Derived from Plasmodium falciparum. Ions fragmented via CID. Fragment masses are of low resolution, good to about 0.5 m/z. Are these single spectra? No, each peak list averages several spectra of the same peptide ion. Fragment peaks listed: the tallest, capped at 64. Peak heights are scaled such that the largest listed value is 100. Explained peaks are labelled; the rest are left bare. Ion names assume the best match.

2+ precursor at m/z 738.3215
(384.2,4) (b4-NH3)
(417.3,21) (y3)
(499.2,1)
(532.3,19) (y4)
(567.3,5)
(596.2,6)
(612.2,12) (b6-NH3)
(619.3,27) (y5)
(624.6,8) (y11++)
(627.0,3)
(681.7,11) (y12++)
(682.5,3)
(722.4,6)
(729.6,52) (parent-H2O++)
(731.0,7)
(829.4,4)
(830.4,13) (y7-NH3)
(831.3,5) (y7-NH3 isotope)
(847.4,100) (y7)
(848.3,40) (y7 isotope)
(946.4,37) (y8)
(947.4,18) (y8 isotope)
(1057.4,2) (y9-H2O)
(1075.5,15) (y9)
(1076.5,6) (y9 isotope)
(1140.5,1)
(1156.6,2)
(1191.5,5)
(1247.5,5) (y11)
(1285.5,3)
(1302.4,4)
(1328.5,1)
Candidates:
1. NNGDEVNNSDIER (prob. 99%)
Monoisotopic mass: 1474.6284 Da; Explained intensity: 89%; Cleavages seen: 8 of 12